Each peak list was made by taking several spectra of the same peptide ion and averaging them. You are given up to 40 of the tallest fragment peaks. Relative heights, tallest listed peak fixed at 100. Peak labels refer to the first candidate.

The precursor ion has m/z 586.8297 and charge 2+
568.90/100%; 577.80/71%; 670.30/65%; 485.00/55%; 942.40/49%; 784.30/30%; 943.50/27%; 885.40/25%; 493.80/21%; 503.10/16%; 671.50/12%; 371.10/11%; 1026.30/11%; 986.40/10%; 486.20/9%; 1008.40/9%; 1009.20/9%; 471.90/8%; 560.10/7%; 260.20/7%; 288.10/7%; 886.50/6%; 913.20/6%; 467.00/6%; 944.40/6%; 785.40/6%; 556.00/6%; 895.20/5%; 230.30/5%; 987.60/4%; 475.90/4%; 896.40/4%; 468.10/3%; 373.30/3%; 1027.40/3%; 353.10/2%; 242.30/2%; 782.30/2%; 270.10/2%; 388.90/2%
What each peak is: y2+ (260.20) | y3+ (373.30) | y4+ (486.20) | y6+ (670.30) | y7+ (784.30) | y8+ (885.40) | y9+ (986.40) | y9++ (493.80) | b3+ (288.10) | b4+ (388.90) | b5+ (503.10) | b9+ (913.20) | b10+ (1026.30) | b3-H2O+ (270.10) | b4-H2O+ (371.10) | b8-H2O+ (782.30) | b10-H2O+ (1008.40) | precursor-H2O++ (577.80) | y7+ isotope (785.40) | y8+ isotope (886.50) | y9+ isotope (987.60) | b10+ isotope (1027.40)
ID: DATTNPSLLLK, very high
Mods: none
Formula: C51H89N13O18
Calculated monoisotopic mass: 1171.6449 Da
Cleavages seen: 8 of 10
Taxon: Escherichia coli

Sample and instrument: The sample comes from Escherichia coli. The fragmentation method was CID. Fragment m/z values are accurate only to about 0.5.